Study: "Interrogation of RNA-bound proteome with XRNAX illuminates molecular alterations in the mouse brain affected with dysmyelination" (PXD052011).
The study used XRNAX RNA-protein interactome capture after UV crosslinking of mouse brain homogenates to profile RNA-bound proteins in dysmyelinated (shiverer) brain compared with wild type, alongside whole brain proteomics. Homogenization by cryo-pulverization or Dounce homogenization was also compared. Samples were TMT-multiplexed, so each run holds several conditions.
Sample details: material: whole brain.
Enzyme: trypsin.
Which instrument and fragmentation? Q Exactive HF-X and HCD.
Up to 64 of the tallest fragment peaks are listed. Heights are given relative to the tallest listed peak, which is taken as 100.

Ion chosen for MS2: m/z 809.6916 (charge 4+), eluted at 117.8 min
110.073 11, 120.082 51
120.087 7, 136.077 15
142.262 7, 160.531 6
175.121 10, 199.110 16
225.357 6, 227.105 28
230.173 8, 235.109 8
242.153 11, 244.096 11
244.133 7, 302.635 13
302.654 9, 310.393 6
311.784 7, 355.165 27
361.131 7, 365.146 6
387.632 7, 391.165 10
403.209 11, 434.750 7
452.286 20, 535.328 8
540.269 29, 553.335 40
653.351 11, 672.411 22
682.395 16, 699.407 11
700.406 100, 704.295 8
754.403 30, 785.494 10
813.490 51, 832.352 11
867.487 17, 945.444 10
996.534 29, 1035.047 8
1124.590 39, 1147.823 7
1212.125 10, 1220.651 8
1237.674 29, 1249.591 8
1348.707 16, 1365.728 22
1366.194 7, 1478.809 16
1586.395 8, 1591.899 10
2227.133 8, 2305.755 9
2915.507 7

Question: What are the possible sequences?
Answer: [TMTpro]-FTFIPEQSFDQLLQLQEITLHNNR (confidence 99%)

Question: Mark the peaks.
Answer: imm. H (110.073), imm. F (120.082), y1 (175.121), internal-PE-CO (199.110), internal-PE (227.105), internal-SF (235.109), internal-QL (242.153), internal-DQ (244.096), internal-PEQ (355.165), internal-FDQ (391.165), y3 (403.209), b1 (452.286), b2-H2O (535.328), y4 (540.269), b2 (553.335), y5 (653.351), a3 (672.411), b3-H2O (682.395), b3 (700.406), internal-PEQSFD (704.295), y6 (754.403), a4 (785.494), b4 (813.490), y7 (867.487), y8 (996.534), y17^2 (1035.047), y9 (1124.590), y20^2 (1212.125), y10-NH3 (1220.651), y10 (1237.674), y11-NH3 (1348.707), y11 (1365.728), y12 (1478.809), y13 (1591.899)

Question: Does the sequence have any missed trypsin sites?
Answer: No, none.

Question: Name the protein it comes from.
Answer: Oligodendrocyte-myelin glycoprotein (Omg, Q63912), residues 203 to 226.

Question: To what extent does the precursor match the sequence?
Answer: Taking 809.6822 as the calculated m/z, the error equals +11.6 ppm.